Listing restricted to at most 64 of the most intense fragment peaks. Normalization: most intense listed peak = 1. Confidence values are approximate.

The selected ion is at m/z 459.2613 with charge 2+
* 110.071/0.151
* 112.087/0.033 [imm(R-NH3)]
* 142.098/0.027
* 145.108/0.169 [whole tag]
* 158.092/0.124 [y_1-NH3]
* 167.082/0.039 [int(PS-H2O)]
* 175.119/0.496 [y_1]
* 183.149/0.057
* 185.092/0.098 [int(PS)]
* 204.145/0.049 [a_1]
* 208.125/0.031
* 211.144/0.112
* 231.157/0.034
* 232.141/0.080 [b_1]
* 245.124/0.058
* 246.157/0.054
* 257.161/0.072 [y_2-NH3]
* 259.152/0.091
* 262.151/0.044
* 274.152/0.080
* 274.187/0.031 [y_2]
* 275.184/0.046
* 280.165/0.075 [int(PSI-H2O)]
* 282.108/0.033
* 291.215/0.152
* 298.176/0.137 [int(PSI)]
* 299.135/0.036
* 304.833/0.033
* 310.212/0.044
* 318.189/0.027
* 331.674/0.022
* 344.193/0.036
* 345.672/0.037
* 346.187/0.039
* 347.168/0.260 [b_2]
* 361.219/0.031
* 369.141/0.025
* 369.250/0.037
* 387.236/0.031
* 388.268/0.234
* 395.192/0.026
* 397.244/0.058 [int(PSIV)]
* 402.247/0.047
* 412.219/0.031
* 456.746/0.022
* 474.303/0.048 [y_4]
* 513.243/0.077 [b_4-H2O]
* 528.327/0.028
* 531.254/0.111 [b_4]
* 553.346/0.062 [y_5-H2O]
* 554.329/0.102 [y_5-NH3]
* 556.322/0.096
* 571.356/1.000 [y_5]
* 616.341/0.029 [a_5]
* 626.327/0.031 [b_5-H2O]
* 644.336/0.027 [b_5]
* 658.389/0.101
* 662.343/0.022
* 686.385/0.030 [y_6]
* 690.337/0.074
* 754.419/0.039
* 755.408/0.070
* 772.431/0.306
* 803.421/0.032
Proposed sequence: [iTRAQ4plex]-SDPSIVR [confident]
PTMs: an iTRAQ 4-plex tag on the N-terminus
Theoretical neutral mass: 916.5100 Da
Mass error: -2.1 ppm
Observed mass: 916.508 Da

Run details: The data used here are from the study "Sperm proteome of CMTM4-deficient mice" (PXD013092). Biological source: Mus musculus. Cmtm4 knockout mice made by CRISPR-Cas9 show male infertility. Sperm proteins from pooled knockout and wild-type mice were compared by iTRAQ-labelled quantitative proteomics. Sample conditions: material: sperm; itraq mix: Cmtm4 knockout and wild type. The peptides come from proteins digested with trypsin. The peptides were measured on Q Exactive.